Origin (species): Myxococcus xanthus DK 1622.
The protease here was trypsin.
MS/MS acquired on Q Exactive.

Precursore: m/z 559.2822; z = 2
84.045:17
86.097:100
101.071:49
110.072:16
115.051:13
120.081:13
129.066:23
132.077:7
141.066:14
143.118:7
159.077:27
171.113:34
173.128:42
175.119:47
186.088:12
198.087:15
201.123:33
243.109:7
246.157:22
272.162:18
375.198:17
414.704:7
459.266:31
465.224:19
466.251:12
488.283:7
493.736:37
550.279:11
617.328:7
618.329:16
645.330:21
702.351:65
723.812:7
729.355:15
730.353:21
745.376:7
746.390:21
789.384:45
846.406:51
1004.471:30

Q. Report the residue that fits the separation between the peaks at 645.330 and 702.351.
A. The interval measures 57.021 and matches glycine (G), residue mass 57.021.

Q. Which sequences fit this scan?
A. LGTGSGGEGQVR (prob. 99%)

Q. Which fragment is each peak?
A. [(86.097, "immonium L/I"), (702.351, "y7"), (846.406, "y9"), (101.071, "immonium Q"), (175.119, "y1"), (789.384, "y8"), (493.736, "y11-H2O++"), (171.113, "b2"), (459.266, "y4"), (1004.471, "y11"), (159.077, "internal GT"), (645.330, "y6"), (465.224, "y10-H2O++"), (272.162, "b3"), (84.045, "immonium E-H2O"), (141.066, "internal GT-H2O"), (115.051, "internal GG"), (186.088, "internal GQ"), (550.279, "prec-H2O++"), (414.704, "y9-H2O++"), (143.118, "a2")]